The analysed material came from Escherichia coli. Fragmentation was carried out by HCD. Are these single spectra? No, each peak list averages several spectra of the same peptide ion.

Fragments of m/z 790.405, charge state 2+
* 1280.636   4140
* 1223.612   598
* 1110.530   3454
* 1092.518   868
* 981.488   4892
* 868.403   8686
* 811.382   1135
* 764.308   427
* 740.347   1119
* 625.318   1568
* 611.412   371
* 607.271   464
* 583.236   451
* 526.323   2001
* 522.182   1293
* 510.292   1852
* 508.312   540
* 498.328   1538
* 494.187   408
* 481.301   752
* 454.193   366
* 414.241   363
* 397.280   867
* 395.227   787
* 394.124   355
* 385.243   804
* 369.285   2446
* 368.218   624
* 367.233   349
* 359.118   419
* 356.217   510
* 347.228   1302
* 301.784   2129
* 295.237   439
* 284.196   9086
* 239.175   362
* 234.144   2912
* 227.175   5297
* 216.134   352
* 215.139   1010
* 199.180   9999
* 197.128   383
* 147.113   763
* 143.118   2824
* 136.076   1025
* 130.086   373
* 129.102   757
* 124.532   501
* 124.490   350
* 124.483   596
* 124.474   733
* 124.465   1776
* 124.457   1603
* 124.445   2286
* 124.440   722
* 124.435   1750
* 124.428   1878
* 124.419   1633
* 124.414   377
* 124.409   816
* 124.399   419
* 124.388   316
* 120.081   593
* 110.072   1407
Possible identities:
- LLGLEIGADDYIC(cam)K | 90%
Modifications: carbamidomethylation on C13 | Theoretical neutral mass: 1578.7963 Da | Cleavages seen: 5 of 13 | From protein: Transcriptional regulatory protein BaeR (baeR, P69228) | Position in protein: 97-110 | Species: Escherichia coli
What each peak is: 129.102 -> y1-H2O+, 130.086 -> y1-NH3+, 136.076 -> immonium Y, 147.113 -> y1+, 199.180 -> a2+, 227.175 -> b2+, 284.196 -> b3+, 356.217 -> int. LEI, 359.118 -> int. GADD, 369.285 -> a4+, 394.124 -> int. DDY, 397.280 -> b4+, 498.328 -> a5+, 508.312 -> b5-H2O+, 526.323 -> b5+